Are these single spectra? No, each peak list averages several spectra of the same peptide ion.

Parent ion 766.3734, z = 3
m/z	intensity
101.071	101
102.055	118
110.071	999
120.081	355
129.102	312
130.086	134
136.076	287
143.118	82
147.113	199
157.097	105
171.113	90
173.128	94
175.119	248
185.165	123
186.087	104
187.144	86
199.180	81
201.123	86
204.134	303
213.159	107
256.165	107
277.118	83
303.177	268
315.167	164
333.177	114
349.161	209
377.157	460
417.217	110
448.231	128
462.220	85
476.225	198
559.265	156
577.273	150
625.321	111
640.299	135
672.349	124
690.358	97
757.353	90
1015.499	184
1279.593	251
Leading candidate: GVVYQGLETAPENWQHAQNR (90%)
Modifications: none
From protein: Xylose operon regulatory protein (xylR, P0ACI3)
Stretches of unproven order: G1-V2, Y4-A10, P11-Q15, H16-A17, Q18-N19
Peak labels: y1 at 175.119, y3 at 417.217, y5 at 625.321, y10 at 1279.593, y10^2 at 640.299, b2 at 157.097, b3 at 256.165, a2 at 129.102, Q immonium at 101.071, E immonium at 102.055, H immonium at 110.071, Y immonium at 136.076

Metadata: The sample was obtained from Escherichia coli. For these spectra the fragmentation method was HCD.